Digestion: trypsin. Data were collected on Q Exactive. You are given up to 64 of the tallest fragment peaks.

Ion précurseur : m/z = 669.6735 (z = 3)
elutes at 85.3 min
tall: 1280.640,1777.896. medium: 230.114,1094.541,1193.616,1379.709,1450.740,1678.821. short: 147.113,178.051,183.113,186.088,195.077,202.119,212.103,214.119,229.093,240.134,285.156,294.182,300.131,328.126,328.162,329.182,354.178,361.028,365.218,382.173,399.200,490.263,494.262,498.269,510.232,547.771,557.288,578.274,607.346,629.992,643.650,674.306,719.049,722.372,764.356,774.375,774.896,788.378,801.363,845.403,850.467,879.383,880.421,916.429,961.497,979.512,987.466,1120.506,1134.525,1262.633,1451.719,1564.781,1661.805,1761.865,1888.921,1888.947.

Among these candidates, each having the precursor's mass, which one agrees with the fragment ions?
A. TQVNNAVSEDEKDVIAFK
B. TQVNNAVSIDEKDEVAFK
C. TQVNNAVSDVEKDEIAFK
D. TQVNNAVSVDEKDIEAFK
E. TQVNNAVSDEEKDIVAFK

Option D: TQVNNAVSVDEKDIEAFK.

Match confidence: near certain, 99%
Matched peaks: y1 (147.11), y2 (294.18), y3 (365.22), y3²⁺ (183.11), y4 (494.26), y5 (607.35), y6 (722.37), y7 (850.47), y8 (979.51), y8²⁺ (490.26), y9 (1094.54), y9²⁺ (547.77), y10 (1193.62), y11 (1280.64), y12 (1379.71), y13 (1450.74), y14 (1564.78), y15 (1678.82), y16 (1777.90), b2 (230.11), b3 (329.18), y8-H2O (961.50), y11-H2O (1262.63), y14-NH3²⁺ (774.38), y15-NH3 (1661.81), y17-NH3 (1888.92), b2-H2O (212.10), a2 (202.12), NA internal (186.09), VN internal (214.12), NN internal (229.09), NAV internal (285.16), NNA internal (300.13), VNN internal (328.16), VNNA internal (399.20)